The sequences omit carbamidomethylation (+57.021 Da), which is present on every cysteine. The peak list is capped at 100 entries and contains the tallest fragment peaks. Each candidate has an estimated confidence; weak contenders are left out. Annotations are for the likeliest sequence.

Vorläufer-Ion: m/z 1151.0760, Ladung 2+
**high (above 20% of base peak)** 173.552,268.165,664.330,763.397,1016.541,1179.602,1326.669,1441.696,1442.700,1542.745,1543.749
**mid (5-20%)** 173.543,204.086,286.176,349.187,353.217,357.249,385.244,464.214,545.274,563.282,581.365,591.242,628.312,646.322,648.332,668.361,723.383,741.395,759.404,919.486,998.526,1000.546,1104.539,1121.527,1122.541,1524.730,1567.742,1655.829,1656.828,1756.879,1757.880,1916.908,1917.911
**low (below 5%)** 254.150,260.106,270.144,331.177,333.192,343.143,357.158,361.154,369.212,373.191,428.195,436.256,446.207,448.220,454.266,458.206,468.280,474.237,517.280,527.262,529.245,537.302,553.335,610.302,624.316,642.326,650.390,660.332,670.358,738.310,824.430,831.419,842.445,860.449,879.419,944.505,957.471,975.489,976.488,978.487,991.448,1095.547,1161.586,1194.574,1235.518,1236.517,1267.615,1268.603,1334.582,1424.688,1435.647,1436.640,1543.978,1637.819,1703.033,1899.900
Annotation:
349.187,y2 +W[Oxidation]K
464.214,y3 +D
563.282,y4 +V
664.330,y5 +T
763.397,y6 +V
919.486,y8 +GV
1016.541,y9 +P
1179.602,y10 +Y
1326.669,y11 +F
1441.696,y12 +D
1542.745,y13 +T
1655.829,y14 +I
1756.879,y15 +T
1916.908,y16 +C
286.176,b3 +ATL
385.244,b4 +V
545.274,b5 +C
646.322,b6 +T
759.404,b7 +I
860.449,b8 +T
975.489,b9 +D
1122.541,b10 +F
1637.819,b15
331.177,y2-H2O
446.207,y3-H2O
998.526,y9-H2O
1161.586,y10-H2O
1524.730,y13-H2O
268.165,b3-H2O
527.262,b5-H2O
628.312,b6-H2O
741.395,b7-H2O
842.445,b8-H2O
957.471,b9-H2O
1104.539,b10-H2O
357.249,a4
517.280,a5
254.150,PGV internal
260.106,VC internal
343.143,VCT-H2O internal
353.217,PGVV internal
361.154,VCT internal
373.191,LVC internal
454.266,PGVVT internal
474.237,TLVC internal
553.335,PGVVTV internal
976.488,b9 isotope
1442.700,y12 isotope
1543.749,y13 isotope
1656.828,y14 isotope
1757.880,y15 isotope
1917.911,y16 isotope
Candidate sequences:
1. ATLVCTITDFYPGVVTVDW[Oxidation]K (fair, 75%)
2. something else (speculative, 25%)
Neutral mass: 2300.137 Da

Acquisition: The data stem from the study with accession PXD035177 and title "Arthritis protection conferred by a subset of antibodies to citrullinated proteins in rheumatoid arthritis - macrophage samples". organism=Mus musculus. Sample details: material: macrophage protein extract; treatment: LPS stimulation overnight; dose: 500 ng/ml LPS; extract: immunoprecipitation with biotinylated monoclonal antibody. The protease here was trypsin. MS/MS on Orbitrap Fusion Lumos, fragmentation by HCD.